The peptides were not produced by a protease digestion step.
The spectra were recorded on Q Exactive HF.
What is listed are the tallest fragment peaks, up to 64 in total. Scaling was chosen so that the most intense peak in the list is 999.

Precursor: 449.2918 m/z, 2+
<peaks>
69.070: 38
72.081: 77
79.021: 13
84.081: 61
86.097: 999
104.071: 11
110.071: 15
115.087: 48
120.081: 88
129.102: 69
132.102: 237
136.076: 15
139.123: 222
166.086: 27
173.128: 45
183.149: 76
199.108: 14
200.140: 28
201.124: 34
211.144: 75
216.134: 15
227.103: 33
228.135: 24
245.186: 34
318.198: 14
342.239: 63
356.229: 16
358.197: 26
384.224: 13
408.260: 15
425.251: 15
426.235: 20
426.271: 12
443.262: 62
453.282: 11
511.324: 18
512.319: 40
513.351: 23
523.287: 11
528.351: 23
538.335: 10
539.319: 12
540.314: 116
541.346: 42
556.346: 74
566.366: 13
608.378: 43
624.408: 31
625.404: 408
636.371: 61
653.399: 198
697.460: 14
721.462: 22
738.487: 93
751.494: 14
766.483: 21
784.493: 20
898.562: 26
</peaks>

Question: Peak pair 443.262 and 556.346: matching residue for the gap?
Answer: The interval measures 113.084 and matches leucine or isoleucine (L/I), residue mass 113.084.

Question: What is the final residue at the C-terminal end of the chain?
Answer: L/I, that is, leucine or isoleucine.

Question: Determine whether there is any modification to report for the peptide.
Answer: Modifications to report: none.

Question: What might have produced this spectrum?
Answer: ISKNLPIL
Estimated probability: 99%
Next best: none close

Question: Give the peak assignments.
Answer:
ion	m/z
K-NH3 immonium	84.081
L/I immonium	86.097
y(1)+	132.102
a(2)+	173.128
int LP-CO	183.149
int NL-CO	200.140
b(2)+	201.124
int LP	211.144
int SK	216.134
int NL	228.135
y(2)+	245.186
b(6)-H2O++	318.198
y(3)+	342.239
int KNL	356.229
b(4)-H2O+	425.251
b(4)-NH3+	426.235
b(4)+	443.262
int KNLP	453.282
a(5)+	528.351
b(5)-H2O+	538.335
b(5)-NH3+	539.319
b(5)+	556.346
a(6)+	625.404
b(6)-NH3+	636.371
b(6)+	653.399
y(6)+	697.460
a(7)+	738.487
b(7)+	766.483
y(7)+	784.493